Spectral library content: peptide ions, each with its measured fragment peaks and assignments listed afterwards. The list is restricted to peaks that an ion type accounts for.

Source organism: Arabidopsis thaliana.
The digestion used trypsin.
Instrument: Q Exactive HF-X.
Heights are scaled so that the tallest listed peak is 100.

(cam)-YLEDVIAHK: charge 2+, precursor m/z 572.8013
[110.072, 34.35] <imm H>|[129.102, 35.77] <y1-H2O>|[130.086, 39.40] <y1-NH3>|[136.075, 13.05] <imm Y>|[147.113, 58.64] <y1>|
[193.097, 100.00] <a1>|[209.103, 8.27] <internal-AH>|[215.139, 4.21] <internal-LE-CO>|[243.135, 8.23] <internal-LE>|[266.162, 9.13] <y2-H2O>|
[284.171, 18.21] <y2>|[306.181, 66.60] <a2>|[334.176, 11.17] <b2>|[355.209, 13.61] <y3>|[468.291, 7.01] <y4>|
[567.359, 6.57] <y5>|[578.249, 6.81] <b4>|[682.390, 10.06] <y6>|[793.419, 5.86] <y7-H2O>|[811.431, 35.28] <y7>|
[924.516, 13.28] <y8>
Posterior probability: 85%